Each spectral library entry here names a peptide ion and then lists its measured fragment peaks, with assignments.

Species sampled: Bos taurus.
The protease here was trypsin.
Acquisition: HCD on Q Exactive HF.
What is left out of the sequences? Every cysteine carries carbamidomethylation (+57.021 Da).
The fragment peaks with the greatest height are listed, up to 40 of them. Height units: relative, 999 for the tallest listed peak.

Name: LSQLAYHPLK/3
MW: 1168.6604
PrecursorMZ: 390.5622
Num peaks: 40
110.072 128 imm. H
129.103 140 y1-H2O
130.087 93 y1-NH3
136.076 134 imm. Y
143.118 730
147.113 283 y1
157.098 270
159.077 305
171.113 167
173.129 140 a2
175.119 94
183.149 178
185.092 462
185.164 77
187.072 118
201.124 152 b2
211.144 144
216.098 204
218.150 274
235.108 141
241.658 292
244.166 76
255.146 82
263.103 115
272.172 94
329.182 134 b3
333.701 490
341.219 155
347.193 72
351.205 111
357.250 215 y3
462.236 125
482.308 999
494.251 119
569.340 649
592.350 141
609.287 525
666.392 547
728.408 139 y6
841.493 130 y7
Probability correct: 99%

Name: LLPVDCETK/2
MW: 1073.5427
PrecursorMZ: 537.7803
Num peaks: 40
110.071 139
129.102 251 y1-H2O
147.113 306 y1
149.045 305
159.113 236
169.133 255
171.076 305
173.128 999
175.119 281
178.064 278
186.087 147
199.180 500 a2
201.123 202
218.149 271
227.176 116 b2
248.162 118 y2
262.140 241
281.051 436
283.049 584
299.061 386
301.059 570
301.098 219
319.197 148
321.068 424
378.180 193
392.106 271
417.034 571
424.693 276 y7²⁺
474.234 257
521.178 227
652.257 304 y5
662.288 184
663.291 207
746.408 150
751.320 227 y6
791.349 177
848.381 343 y7
875.446 242
889.458 116
961.452 119 y8
Probability correct: 99%